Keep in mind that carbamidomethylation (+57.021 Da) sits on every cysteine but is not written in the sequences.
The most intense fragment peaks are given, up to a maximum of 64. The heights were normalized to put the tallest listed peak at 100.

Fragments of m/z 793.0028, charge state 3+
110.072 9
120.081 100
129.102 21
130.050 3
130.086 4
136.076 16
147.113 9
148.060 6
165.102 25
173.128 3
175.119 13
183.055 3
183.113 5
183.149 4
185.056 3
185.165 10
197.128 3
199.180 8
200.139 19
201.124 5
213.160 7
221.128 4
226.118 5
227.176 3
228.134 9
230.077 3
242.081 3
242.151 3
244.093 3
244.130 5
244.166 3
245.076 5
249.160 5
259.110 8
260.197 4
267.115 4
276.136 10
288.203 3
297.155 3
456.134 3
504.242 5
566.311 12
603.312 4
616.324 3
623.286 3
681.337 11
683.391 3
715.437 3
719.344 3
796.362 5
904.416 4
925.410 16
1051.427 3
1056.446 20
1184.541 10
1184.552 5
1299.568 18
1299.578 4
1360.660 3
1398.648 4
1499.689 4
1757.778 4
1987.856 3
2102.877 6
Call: FQDNDEETVDKMEDDMFLR, 0.99
Modifications: none
Formula: C99H149N25O39S2
Calculated mass: 2375.9886 Da
Bonds covered: 13 of 18
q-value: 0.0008
Protein's organism: Spodoptera frugiperda
Precursor neutral mass: 2375.987 Da
Annotation: 175.12 (y1 +R), 288.20 (y2 +L), 566.31 (y4 +MF), 681.34 (y5 +D), 796.36 (y6 +D), 925.41 (y7 +E), 1056.45 (y8 +M), 1184.54 (y9 +K), 1299.57 (y10 +D), 1398.65 (y11 +V), 1499.69 (y12 +T), 1757.78 (y14 +EE), 1051.43 (y17++ +DND), 276.14 (b2 +FQ), 259.11 (b2-NH3), 173.13 (internal-TV-CO), 183.11 (internal-TV-H2O), 201.12 (internal-TV), 230.08 (internal-DN), 244.09 (internal-QD), 244.13 (internal-DK), 245.08 (internal-DE), 120.08 (immonium F)

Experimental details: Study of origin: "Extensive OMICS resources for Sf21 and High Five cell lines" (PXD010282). Species in the dataset: Spodoptera frugiperda and Trichoplusia ni. The sample: strain: Sf21; material: cells; extract: tryptic peptides, high pH reversed-phase prefractionated; method: MaxQuant Andromeda peak list, HCD FTMS. Protein cleavage by trypsin. The peak lists were processed by MaxQuant, which moves fragments of known charge to their 1+ m/z.